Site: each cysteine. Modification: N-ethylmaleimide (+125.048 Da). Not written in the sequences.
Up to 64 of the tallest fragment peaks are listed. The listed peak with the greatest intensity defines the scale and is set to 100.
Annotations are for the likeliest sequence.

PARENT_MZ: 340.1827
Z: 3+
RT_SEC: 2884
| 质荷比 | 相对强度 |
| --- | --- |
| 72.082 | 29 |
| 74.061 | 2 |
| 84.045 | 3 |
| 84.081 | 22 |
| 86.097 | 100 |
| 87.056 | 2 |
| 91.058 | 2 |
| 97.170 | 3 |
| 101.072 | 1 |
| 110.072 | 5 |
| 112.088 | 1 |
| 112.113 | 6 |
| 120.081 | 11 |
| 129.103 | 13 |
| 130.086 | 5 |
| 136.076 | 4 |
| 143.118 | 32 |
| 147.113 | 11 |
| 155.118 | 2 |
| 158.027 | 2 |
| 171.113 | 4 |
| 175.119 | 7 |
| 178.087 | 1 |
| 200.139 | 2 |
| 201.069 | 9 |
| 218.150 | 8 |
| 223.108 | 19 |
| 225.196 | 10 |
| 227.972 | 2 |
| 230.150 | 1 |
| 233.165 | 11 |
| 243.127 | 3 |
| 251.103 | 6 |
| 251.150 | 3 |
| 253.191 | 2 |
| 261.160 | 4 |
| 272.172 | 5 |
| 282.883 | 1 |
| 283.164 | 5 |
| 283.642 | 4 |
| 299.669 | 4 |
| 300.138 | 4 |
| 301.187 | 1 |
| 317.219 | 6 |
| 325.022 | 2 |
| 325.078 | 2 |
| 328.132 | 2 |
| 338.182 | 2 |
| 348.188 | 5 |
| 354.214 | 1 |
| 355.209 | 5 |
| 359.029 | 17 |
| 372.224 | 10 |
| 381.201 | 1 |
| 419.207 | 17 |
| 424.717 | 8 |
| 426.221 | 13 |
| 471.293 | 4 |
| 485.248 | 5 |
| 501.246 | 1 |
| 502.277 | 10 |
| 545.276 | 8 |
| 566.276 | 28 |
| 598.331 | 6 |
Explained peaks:
86.10 → Imm-L/I
143.12 → a2
84.08 → Imm-K-17
129.10 → y1-18
147.11 → y1
424.72 → y7^2
598.33 → y5
110.07 → Imm-H
130.09 → y1-17
485.25 → y4
348.19 → y3
171.11 → b2
299.67 → y5^2
136.08 → Imm-Y
243.13 → y4^2
87.06 → Imm-N
338.18 → int LHS
74.06 → y1^2
381.20 → y6^2
501.25 → int SYLH
230.15 → a3
Best match: GLSYLHSNK [very strong]
Formula: C45H71N13O14
Theoretical neutral mass: 1017.5243 Da
Precursor mass error: +1.9 ppm
Share of listed intensity explained: 45%
Backbone bonds with an ion: 6 of 8
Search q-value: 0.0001
Measured neutral mass: 1017.526 Da
Order not shown by the fragments: G1-L2, S7-N8

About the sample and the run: The sample under study is from Drosophila melanogaster. Sample details: strain: S2R+; material: cells; genotype: control knockdown (lacZ dsRNA). The digest was prepared with trypsin. Spectra were recorded on Q Exactive Plus using HCD fragmentation.